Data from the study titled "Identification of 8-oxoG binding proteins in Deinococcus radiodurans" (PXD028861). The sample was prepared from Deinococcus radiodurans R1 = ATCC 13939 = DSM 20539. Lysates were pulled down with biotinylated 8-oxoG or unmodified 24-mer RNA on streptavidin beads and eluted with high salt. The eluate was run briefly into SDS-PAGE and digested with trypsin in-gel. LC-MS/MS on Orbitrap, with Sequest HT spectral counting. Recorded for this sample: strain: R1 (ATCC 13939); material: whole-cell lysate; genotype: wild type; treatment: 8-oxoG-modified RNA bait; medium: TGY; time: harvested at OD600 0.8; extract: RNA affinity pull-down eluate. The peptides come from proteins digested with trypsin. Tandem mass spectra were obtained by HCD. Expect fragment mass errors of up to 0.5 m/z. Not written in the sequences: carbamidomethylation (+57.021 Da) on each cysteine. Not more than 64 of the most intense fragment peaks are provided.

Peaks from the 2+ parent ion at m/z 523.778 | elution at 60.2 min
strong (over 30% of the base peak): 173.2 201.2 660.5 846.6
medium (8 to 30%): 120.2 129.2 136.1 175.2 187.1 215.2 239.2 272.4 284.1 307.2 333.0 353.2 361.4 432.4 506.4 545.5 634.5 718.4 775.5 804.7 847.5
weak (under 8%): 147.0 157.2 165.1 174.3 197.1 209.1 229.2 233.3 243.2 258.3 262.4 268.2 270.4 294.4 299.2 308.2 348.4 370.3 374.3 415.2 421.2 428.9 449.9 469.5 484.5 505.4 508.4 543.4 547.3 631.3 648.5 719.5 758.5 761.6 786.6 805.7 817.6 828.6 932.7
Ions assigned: y_1 +R 175.2, y_4 +GVT 432.4, y_5 +L 545.5, y_6 +D 660.5, y_7 +D 775.5, y_8 +A 846.6, b_2 +SI 201.2, b_3 +A 272.4, y_1-18 157.2, y_2-18 258.3, y_7-17 758.5, y_8-18 828.6, a_2 173.2, y_8 13C 847.5
Top candidate: SIADDLGVTR - firm
Elemental formula: C43H75N13O17
Theoretical neutral mass: 1045.5404 Da
Order not fixed by the main ion series: S1-I2, G7-T9